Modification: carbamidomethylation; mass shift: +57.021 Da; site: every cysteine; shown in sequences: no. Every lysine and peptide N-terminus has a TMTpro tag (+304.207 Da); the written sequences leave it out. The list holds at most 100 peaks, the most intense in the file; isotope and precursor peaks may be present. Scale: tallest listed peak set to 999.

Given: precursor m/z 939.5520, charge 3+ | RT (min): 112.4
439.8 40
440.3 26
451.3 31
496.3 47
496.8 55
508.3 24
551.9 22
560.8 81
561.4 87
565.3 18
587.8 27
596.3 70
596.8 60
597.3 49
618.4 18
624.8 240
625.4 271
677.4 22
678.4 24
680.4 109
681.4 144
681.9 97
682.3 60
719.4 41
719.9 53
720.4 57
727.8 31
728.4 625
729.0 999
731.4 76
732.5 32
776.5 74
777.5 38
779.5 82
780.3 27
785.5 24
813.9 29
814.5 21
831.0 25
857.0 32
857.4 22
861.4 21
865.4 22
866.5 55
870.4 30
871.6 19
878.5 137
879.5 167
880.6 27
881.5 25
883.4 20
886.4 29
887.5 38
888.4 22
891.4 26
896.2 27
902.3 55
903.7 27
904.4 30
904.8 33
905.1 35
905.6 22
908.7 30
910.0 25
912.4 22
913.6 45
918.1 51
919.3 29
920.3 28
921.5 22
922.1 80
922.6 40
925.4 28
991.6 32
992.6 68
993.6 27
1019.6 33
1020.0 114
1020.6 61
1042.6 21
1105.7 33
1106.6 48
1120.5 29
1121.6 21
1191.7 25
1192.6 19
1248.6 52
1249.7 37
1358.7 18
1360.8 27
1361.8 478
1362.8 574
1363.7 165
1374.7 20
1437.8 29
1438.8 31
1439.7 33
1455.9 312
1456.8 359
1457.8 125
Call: LAELFLEAGLPPGVLNVVN[Deamidated]GGK
Est. probability: 98%
Close rivals: none
Molecular formula: C118[13C]14H216N26[15N]4O36; Intensity explained: 36%; Observed mass: 2815.634 Da
Labelled peaks: y1 451.3, y2 508.3, b7²⁺ 560.8, y3 565.3, b3 618.4, b9²⁺ 624.8, y4 680.4, b10²⁺ 681.4, y12²⁺ 728.4, b4 731.4, b4 isotope 732.5, y5 779.5, y5 isotope 780.3, y6 or b5 878.5, b6 991.6, y7 992.6, y7 isotope 993.6, b17²⁺ 1020.0, y8 1105.7, b8 1191.7, b8 isotope 1192.6, b9 1248.6, b9 isotope 1249.7, y11 1358.7, b10 1361.8, y12 1455.9

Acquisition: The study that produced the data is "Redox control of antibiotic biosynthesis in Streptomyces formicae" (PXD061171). Sample species: Streptomyces formicae. Digested with trypsin. Fragmentation by CID; spectra measured on Orbitrap Eclipse. Low-resolution MS/MS; allow 0.5 m/z on fragment masses.